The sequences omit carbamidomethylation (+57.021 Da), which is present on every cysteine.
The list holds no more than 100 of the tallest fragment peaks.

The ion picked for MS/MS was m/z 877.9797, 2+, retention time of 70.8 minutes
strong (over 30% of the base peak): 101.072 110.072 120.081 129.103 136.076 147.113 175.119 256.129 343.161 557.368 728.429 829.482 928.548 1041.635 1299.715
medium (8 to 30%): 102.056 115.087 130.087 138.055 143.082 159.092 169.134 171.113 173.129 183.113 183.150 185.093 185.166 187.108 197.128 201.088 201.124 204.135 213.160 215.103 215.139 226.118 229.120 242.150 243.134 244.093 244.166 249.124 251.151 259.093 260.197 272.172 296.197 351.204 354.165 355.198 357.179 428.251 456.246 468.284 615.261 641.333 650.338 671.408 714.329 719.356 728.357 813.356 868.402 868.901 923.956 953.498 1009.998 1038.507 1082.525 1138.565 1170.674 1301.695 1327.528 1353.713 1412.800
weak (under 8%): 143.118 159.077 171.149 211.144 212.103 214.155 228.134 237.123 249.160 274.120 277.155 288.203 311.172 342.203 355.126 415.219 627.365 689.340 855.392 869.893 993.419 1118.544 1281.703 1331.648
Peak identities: 147.113 = y1 +K, 260.197 = y2 +I, 557.368 = y5 +PTV, 671.408 = y6 +N, 728.429 = y7 +G, 829.482 = y8 +T, 928.548 = y9 +V, 1041.635 = y10 +I, 1170.674 = y11 +E, 1299.715 = y12 +Q(deam), 1412.800 = y13 +I, 215.103 = b2 +VD, 343.161 = b3 +Q, 456.246 = b4 +I, 714.329 = b6 +Q(deam)E, 129.103 = y1-H2O, 130.087 = y1-NH3, 1281.703 = y12-H2O, 187.108 = a2, 428.251 = a4, 342.203 = internal EIV, 357.179 = internal DQI, 101.072 = imm(Q), 102.056 = imm(E)
Sequences that fit:
1. VDQIQ(deam)EIVTGNPTVIK, 99%
Modified residues: deamidation on Q5 | Calculated monoisotopic mass: 1753.9462 Da | Precursor error: -0.8 ppm | Backbone bonds with an ion: 12 of 15 | Protein: Ras GTPase-activating-like protein IQGAP1 (IQGAP1, P46940) | Species: Homo sapiens | Order taken from the database: V1-D2, P12-V14

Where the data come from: Taxonomy: Homo sapiens. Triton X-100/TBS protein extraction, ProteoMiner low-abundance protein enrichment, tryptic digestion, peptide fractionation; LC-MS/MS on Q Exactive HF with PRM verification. Sample details: material: kidney tissue; method: LC-MS/MS, Q Exactive HF. The peptides come from proteins digested with trypsin. Fragmentation: HCD.